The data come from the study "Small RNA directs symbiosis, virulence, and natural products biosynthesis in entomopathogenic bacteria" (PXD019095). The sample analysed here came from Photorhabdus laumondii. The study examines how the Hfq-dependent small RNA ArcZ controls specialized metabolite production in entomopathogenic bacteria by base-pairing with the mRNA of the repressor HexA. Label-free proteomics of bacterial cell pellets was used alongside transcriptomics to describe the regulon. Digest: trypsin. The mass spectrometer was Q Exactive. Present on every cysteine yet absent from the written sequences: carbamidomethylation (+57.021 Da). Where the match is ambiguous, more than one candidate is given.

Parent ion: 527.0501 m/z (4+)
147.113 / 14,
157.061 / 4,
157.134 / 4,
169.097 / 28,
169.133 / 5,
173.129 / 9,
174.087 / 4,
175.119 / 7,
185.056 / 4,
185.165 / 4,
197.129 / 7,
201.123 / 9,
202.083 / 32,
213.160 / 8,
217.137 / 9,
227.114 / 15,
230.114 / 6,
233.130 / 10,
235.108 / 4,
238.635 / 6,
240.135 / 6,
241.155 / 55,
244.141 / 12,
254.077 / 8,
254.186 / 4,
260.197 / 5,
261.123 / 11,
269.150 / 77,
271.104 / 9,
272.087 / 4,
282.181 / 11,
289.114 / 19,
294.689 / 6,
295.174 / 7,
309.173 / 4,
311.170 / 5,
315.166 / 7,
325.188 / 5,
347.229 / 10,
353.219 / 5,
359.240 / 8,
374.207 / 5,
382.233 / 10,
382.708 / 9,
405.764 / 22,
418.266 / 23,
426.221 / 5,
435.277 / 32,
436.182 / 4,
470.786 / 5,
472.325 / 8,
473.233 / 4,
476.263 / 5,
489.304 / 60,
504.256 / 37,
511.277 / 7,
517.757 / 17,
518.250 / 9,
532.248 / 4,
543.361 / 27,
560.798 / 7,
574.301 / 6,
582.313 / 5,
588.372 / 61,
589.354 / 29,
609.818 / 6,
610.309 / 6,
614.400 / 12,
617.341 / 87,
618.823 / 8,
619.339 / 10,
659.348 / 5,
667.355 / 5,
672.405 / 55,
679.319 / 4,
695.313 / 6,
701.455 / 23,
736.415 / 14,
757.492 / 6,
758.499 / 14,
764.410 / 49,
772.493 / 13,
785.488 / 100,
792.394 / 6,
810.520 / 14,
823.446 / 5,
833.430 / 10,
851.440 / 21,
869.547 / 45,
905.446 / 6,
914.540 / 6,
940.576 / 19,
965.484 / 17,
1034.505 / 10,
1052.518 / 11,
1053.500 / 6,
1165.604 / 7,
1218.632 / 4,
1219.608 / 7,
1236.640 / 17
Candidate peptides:
1. SRPYLFSNSLAPAIVAASIK | very strong, 99%
Mods: none
Formula: C97H157N25O27
Precursor error: +1.5 ppm
Share of listed intensity explained: 62%
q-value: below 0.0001
Peak identities:
y1 147.113
int. AP 169.097
int. SN-CO 174.087
int. IV-CO 185.165
y4-NH3 2+ 201.123
int. SN 202.083
int. IV 213.160
b2-NH3 227.114
int. AAS 230.114
int. PY-CO 233.130
int. FS 235.108
int. APA 240.135
b2 244.141
y2 260.197
int. PY 261.123
int. SNS-H2O 271.104
int. LAP 282.181
int. SNS 289.114
y6 2+ 294.689
b5 2+ 309.173
int. NSL 315.166
y3 347.229
int. LAPA 353.219
int. PYL 374.207
b6 2+ 382.708
y4 418.266
b7 2+ 426.221
y9 2+ 435.277
int. FSNS 436.182
a4 476.263
y5 489.304
b4 504.256
b9-H2O 2+ 517.757
b9-NH3 2+ 518.250
b10-H2O 2+ 574.301
y6 588.372
a5 589.354
b11-H2O 2+ 609.818
b11-NH3 2+ 610.309
b5 617.341
b11 2+ 618.823
b12 2+ 667.355
y7 701.455
y15-NH3 2+ 736.415
b6 764.410
y8 772.493
a7 823.446
b7-H2O 833.430
b7 851.440
y9 869.547
y10 940.576
b8 965.484
b9-H2O 1034.505
b9 1052.518
b10 1165.604
b11-H2O 1218.632
b11-NH3 1219.608
b11 1236.640